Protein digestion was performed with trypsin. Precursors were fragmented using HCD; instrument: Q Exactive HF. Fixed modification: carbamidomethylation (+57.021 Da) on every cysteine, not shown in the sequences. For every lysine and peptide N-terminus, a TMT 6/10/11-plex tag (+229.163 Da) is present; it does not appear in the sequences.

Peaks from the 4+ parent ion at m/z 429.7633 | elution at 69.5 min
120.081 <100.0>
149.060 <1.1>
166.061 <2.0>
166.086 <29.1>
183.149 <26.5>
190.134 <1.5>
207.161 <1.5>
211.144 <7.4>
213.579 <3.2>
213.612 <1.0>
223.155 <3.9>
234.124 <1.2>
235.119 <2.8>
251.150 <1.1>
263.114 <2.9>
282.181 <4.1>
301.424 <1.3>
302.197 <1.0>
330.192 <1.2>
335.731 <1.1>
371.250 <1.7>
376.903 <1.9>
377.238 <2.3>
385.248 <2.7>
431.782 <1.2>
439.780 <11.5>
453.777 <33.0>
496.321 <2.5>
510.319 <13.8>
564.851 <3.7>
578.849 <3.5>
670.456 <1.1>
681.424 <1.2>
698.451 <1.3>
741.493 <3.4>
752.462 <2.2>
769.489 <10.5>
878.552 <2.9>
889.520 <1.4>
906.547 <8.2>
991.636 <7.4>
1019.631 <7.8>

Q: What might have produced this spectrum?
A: RLQAAHLHPIAIF 0.99

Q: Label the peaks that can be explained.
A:
166.086  y1
698.451  b4
769.489  b5
385.248  b5 2+
906.547  b6
453.777  b6 2+
1019.631  b7
510.319  b7 2+
578.849  b8 2+
681.424  b4-NH3
752.462  b5-NH3
889.520  b6-NH3
670.456  a4
741.493  a5
878.552  a6
991.636  a7
183.149  internal PI-CO
211.144  internal PI
223.155  internal HL-CO
235.119  internal HP
251.150  internal HL
282.181  internal PIA
120.081  immonium F

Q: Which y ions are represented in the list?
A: y1.